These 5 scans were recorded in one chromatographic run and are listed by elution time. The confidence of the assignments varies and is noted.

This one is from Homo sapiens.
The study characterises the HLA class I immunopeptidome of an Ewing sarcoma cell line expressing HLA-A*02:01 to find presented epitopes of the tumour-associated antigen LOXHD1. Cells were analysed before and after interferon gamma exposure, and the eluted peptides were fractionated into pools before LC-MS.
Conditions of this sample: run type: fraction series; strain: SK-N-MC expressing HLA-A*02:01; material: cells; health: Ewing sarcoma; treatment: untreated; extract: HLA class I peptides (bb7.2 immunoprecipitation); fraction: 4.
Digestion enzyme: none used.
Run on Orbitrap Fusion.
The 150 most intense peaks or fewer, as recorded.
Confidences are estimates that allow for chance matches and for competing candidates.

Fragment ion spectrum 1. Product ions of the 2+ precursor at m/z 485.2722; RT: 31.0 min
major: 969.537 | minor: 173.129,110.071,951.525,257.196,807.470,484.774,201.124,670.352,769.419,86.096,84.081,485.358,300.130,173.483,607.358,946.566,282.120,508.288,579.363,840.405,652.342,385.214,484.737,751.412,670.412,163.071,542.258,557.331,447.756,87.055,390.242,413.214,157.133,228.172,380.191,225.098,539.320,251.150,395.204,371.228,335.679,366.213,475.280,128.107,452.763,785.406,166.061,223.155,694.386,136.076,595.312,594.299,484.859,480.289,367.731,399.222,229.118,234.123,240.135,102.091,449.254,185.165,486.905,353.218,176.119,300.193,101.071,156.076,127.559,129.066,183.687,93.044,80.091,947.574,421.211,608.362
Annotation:
y2+: 163.071
y3+: 300.130
y4+: 413.214
y6+: 670.352
y6++: 335.679
y7+: 769.419
y7++: 385.214
b2+: 201.124
b3+: 300.193
b5+: 557.331
b6+: 670.412
b7+: 807.470
b8++: 447.756
y3-H2O+: 282.120
y4-H2O+: 395.204
y6-H2O+: 652.342
y7-H2O+: 751.412
b5-H2O+: 539.320
a2+: 173.129
parent+: 969.537
internal EKI-H2O: 353.218
internal EKI: 371.228
internal EKIH: 508.288
Imm-K-NH3: 84.081
Imm-L/I: 86.096
Imm-H: 110.071
Suggested sequence: TVVEKIHSG
How sure: 99%
Molecular formula: C42H72N12O14
Calculated mass: 968.5291 Da
Stretches of unproven order: T1-V2, E4-K5

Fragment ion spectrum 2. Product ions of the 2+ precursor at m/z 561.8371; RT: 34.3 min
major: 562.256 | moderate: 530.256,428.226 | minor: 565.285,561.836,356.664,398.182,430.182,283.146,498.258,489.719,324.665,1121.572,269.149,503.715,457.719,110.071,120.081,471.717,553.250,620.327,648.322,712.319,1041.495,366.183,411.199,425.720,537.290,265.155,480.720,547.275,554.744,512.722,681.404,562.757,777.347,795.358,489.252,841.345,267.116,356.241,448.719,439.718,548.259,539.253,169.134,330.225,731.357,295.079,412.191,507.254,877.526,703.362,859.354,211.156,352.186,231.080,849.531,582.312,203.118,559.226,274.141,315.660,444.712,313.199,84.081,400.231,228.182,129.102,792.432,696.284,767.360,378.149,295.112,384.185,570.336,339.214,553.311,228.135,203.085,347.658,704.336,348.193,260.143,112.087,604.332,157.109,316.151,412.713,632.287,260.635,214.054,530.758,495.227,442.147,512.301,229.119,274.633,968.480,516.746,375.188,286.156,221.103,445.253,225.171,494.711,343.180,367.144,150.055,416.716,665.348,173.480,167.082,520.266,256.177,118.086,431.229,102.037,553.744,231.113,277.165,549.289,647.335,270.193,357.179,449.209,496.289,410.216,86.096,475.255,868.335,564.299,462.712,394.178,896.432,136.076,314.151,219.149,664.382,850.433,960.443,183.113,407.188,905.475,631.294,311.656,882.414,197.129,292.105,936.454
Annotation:
y1+: 118.086
b2+: 270.193
b4+: 496.289
b5+: 553.311
b6+: 681.404
b8+: 877.526
y2-H2O+: 228.135
y2-NH3+: 229.119
y5-NH3++: 277.165
b6-NH3+: 664.382
a8+: 849.531
parent++: 561.836
Imm-K-NH3: 84.081
Imm-L/I: 86.096
Imm-R-NH3: 112.087
Suggested sequence: RLPEGKPVQV
How sure: 80%

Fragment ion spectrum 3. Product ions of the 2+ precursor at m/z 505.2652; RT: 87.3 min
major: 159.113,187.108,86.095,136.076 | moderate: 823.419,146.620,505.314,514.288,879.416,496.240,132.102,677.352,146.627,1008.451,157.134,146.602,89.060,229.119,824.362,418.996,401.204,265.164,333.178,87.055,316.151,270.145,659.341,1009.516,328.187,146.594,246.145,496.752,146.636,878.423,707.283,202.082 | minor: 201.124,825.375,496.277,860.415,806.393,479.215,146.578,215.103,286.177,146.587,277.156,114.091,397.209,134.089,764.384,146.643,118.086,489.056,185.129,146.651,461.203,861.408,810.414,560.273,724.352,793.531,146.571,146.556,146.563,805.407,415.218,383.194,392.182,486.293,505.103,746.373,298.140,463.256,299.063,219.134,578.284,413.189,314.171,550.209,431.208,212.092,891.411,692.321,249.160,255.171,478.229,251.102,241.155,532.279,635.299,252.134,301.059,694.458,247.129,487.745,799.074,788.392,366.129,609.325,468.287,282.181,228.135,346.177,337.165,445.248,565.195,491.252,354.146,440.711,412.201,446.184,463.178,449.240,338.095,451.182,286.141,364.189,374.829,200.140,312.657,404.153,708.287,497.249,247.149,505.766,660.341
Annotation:
y1+: 132.102
y2+: 246.145
y3+: 333.178
y4+: 496.240
y5+: 609.325
y6+: 724.352
y7+: 823.419
b2+: 187.108
b3+: 286.177
b4+: 401.204
b5+: 514.288
b6+: 677.352
b7+: 764.384
b8+: 878.423
y1-H2O+: 114.091
y2-H2O+: 228.135
y2-NH3+: 229.119
y3-NH3+: 316.151
y4-H2O+: 478.229
y4-NH3+: 479.215
y7-H2O+: 805.407
y7-NH3+: 806.393
b4-H2O+: 383.194
b5-H2O+: 496.277
b6-H2O+: 659.341
b7-H2O+: 746.373
b8-H2O+: 860.415
a2+: 159.113
a5+: 486.293
parent-NH3++: 496.752
parent+: 1009.516
internal SN: 202.082
internal VD: 215.103
internal LY-CO: 249.160
internal YS: 251.102
internal LY: 277.156
internal VVD: 314.171
internal VDL: 328.187
internal LYS-H2O: 346.177
internal LYS: 364.189
internal DLY: 392.182
internal VDLY: 491.252
Imm-L/I: 86.095
Imm-N: 87.055
Imm-Y: 136.076
y2+ isotope: 247.149
b6-H2O+ isotope: 660.341
Suggested sequence: SVVDLYSNL
How sure: 99%
Molecular formula: C45H72N10O16
Calculated mass: 1008.5128 Da
Stretches of unproven order: S1-V2

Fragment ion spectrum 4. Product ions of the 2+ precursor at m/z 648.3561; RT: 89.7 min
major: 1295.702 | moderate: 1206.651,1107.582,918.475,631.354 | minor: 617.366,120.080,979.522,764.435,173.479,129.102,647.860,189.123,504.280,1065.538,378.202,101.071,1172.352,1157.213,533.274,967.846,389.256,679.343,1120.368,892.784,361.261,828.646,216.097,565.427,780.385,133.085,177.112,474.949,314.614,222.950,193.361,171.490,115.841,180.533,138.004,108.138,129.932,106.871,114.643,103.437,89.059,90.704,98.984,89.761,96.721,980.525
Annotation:
y2+: 189.123
y6+: 679.343
b3+: 389.256
b4+: 504.280
b5+: 617.366
b6+: 764.435
b8+: 979.522
b9+: 1107.582
b10+: 1206.651
a3+: 361.261
parent+: 1295.702
Imm-Q: 101.071
Imm-F: 120.080
b8+ isotope: 980.525
Suggested sequence: KLFDIFSQQVA
How sure: 99%
Molecular formula: C61H94N14O17
Calculated mass: 1294.6921 Da
Stretches of unproven order: K1-F3, S7-Q8

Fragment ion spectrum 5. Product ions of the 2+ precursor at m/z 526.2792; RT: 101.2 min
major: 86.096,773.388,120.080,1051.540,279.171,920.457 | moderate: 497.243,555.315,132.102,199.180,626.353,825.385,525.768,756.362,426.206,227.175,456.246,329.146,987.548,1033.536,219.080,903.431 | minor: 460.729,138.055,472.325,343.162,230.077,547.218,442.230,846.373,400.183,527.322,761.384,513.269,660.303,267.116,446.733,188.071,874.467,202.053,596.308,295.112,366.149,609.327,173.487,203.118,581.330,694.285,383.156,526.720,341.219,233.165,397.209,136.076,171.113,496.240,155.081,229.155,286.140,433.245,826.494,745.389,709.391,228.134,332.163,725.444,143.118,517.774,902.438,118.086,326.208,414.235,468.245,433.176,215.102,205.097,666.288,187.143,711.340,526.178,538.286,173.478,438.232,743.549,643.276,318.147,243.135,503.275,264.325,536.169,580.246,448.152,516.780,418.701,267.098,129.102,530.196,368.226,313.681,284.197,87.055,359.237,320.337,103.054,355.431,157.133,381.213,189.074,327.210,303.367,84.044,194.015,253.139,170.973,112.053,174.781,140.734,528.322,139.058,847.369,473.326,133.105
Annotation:
y1+: 132.102
y2+: 279.171
y3+: 426.206
y4+: 497.243
y5+: 596.308
y6+: 711.340
y7+: 825.385
b2+: 227.175
b3+: 341.219
b4+: 456.246
b5+: 555.315
b6+: 626.353
b7+: 773.388
b8+: 920.457
y4-CH4SO+: 433.245
y7-CH4SO+: 761.384
y8-CH4SO+: 874.467
b4-H2O+: 438.232
b5-NH3+: 538.286
b6-NH3+: 609.327
b7-CH4SO+: 709.391
b7-NH3+: 756.362
b8-H2O+: 902.438
b8-NH3+: 903.431
a2+: 199.180
a5+: 527.322
a7+: 745.389
internal VA-CO: 143.118
internal VA: 171.113
internal DV: 215.102
internal AM(ox): 219.080
internal LN: 228.134
internal ND: 230.077
internal M(ox)F-CO: 267.116
internal DVA: 286.140
internal M(ox)F: 295.112
internal VAM(ox): 318.147
internal NDV: 329.146
internal LND: 343.162
internal AM(ox)F: 366.149
internal NDVA: 400.183
internal DVAM(ox): 433.176
internal LNDV: 442.230
Imm-L/I: 86.096
Imm-N: 87.055
Imm-F: 120.080
y1+ isotope: 133.105
a5+ isotope: 528.322
Suggested sequence: ILNDVAM(ox)FL
How sure: 99%
Molecular formula: C48H78N10O14S
Calculated mass: 1050.5420 Da
Stretches of unproven order: none